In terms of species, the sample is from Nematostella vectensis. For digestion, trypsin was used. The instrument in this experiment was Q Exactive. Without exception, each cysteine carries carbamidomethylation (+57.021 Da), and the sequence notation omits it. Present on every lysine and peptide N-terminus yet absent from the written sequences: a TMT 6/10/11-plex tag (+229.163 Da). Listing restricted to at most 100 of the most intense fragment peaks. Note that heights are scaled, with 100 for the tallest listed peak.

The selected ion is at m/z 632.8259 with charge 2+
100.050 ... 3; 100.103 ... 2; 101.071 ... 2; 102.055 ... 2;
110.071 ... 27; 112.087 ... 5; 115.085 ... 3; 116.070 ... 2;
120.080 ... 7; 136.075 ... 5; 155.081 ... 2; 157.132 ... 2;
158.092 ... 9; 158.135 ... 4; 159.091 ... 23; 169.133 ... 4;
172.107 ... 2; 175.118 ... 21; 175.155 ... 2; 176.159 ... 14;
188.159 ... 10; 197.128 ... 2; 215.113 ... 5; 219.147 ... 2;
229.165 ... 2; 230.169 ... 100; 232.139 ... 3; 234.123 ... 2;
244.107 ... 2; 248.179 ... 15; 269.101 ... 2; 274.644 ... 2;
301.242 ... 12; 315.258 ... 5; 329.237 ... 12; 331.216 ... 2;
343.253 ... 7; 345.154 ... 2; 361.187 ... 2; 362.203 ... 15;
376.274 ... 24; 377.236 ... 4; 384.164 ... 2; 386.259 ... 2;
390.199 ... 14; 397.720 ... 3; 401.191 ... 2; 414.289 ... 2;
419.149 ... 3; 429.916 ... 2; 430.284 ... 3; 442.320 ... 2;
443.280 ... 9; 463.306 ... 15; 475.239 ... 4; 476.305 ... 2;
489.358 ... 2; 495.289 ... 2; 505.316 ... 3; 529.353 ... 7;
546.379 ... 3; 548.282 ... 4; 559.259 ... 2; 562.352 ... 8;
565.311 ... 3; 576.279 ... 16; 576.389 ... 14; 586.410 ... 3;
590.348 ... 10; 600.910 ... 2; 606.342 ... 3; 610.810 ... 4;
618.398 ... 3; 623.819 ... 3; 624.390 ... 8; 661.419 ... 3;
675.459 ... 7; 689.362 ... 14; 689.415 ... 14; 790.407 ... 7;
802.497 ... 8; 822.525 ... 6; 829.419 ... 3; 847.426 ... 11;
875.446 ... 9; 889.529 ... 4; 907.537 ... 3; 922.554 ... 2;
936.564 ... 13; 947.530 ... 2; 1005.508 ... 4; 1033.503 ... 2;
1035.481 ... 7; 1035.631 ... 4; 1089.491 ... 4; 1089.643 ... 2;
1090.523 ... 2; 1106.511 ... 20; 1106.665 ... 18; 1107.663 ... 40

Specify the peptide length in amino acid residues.
Peptide length = 8 residues.

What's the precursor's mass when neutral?
The expression (m/z − 1.00728) × 2 evaluates to 1263.637 Da.

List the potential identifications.
CWITGWGR
P(correct): 95%

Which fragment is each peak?
- intact tag, 230.169
- imm(W), 159.091
- y1, 175.118
- b2, 576.279
- a1, 362.203
- b3, 689.362
- b1, 390.199
- b5, 847.426
- y1-17, 158.092
- y7, 875.446
- b4, 790.407
- imm(R-17), 112.087
- y2-17, 215.113
- y4, 475.239
- a2, 548.282
- a6, 1005.508
- prec-18^2+, 623.819
- y2, 232.139
- b5-18, 829.419
- internal TGW, 345.154
- b6, 1033.503
- y3-17, 401.191
- y5-17, 559.259
- b7, 1090.523

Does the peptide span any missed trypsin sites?
No missed sites.

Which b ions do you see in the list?
b1, b2, b3, b4, b5, b6 and b7.

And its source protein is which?
Uncharacterized protein (NEMVEDRAFT_v1g170524, A7SGX2), residues 189 to 196; number of other genes with the same peptide: 3.